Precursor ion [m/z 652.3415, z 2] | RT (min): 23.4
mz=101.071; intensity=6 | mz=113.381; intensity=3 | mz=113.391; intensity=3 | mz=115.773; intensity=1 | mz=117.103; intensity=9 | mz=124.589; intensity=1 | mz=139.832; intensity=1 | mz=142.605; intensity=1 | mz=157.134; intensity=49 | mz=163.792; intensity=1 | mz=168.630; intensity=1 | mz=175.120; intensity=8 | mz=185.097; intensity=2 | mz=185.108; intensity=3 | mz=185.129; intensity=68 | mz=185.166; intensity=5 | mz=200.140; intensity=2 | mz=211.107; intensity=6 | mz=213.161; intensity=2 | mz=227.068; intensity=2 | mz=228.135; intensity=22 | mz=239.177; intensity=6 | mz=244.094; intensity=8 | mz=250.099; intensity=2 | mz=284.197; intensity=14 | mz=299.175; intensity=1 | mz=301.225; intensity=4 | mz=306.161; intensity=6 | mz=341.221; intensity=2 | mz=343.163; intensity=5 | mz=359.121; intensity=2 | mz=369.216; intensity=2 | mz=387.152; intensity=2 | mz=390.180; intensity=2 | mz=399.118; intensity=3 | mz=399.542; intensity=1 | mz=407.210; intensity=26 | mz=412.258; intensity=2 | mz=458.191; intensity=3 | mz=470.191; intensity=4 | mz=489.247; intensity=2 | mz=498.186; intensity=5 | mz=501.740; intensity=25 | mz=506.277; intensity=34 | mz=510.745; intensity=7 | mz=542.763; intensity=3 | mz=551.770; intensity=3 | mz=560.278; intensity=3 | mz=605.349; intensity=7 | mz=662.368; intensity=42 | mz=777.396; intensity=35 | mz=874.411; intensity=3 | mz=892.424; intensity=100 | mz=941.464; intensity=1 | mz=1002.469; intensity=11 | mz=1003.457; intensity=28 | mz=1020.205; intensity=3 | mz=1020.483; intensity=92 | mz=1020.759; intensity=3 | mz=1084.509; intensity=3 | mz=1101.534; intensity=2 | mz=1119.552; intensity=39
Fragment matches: immonium Q (101.071) | a2 (157.134) | y1 (175.120) | b2 (185.129) | internal LV-CO (185.166) | internal VQ-CO (200.140) | internal LV (213.161) | internal VQ (228.135) | internal QD (244.094) | b3 (284.197) | y2 (306.161) | internal LVQ (341.221) | internal VQD (343.163) | internal QDD (359.121) | internal DDGV (387.152) | y3-NH3 (390.180) | y3 (407.210) | b4 (412.258) | internal VQDD (458.191) | y4-NH3 (489.247) | y9-H2O^2+ (501.740) | y4 (506.277) | y9^2+ (510.745) | y10-NH3^2+ (551.770) | y10^2+ (560.278) | y5 (605.349) | y6 (662.368) | y7 (777.396) | y8-H2O (874.411) | y8 (892.424) | y9-H2O (1002.469) | y9-NH3 (1003.457) | y9 (1020.483) | y10-H2O (1101.534) | y10 (1119.552)
Ranking:
  ALVQDDGVVTMR, 99%
PTMs: none; Formula: C54H94N16O19S; Calculated monoisotopic mass: 1302.6602 Da; Backbone bonds with an ion: 10 of 11; Source protein: Iron-sulfur protein CooF (cooF, Q729Q6); Residues: 79-90; Taxon: Nitratidesulfovibrio vulgaris

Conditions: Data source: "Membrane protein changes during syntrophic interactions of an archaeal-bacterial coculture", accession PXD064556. The study's record names Nitratidesulfovibrio vulgaris str. Hildenborough and Methanococcus maripaludis S2. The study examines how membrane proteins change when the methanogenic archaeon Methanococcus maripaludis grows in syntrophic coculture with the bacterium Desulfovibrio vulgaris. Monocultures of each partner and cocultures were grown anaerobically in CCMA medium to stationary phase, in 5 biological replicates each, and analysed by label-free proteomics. Experimental condition: material: whole cells; medium: CCMA medium, anaerobic, 37 °C; time: stationary phase. Protease used: trypsin. Which instrument and fragmentation? Orbitrap Exploris 480 and HCD.